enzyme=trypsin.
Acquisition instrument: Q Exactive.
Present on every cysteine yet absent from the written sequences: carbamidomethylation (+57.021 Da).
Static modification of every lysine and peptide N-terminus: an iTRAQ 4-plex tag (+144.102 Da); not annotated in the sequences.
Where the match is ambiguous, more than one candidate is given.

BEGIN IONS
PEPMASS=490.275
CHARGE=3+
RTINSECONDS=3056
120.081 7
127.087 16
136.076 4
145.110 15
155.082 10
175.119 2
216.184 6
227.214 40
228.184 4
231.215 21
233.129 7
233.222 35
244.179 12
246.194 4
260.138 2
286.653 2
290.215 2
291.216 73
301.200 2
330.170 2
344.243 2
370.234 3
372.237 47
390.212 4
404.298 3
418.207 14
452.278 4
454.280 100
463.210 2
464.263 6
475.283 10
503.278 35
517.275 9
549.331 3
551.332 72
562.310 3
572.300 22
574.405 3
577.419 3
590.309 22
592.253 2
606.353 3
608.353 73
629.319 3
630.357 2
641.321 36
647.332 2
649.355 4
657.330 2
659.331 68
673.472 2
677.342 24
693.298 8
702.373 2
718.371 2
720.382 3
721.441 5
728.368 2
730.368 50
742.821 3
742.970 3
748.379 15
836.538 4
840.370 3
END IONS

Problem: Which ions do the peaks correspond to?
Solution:
mz,ion
291.216,y1 +K
454.280,y2 +Y
551.332,y3 +P
608.353,y4 +G
721.441,y5 +I
244.179,b1 +V
372.237,b2 +Q
503.278,b3 +M
590.309,b4 +S
677.342,b5 +S
748.379,b6 +A
572.300,b4-H2O
659.331,b5-H2O
730.368,b6-H2O
216.184,a1
344.243,a2
475.283,a3
720.382,a6
127.087,GP-CO internal
155.082,GP internal
136.076,imm Y
145.110,intact tag

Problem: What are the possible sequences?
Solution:
1) VQMSSAIGPYK	99%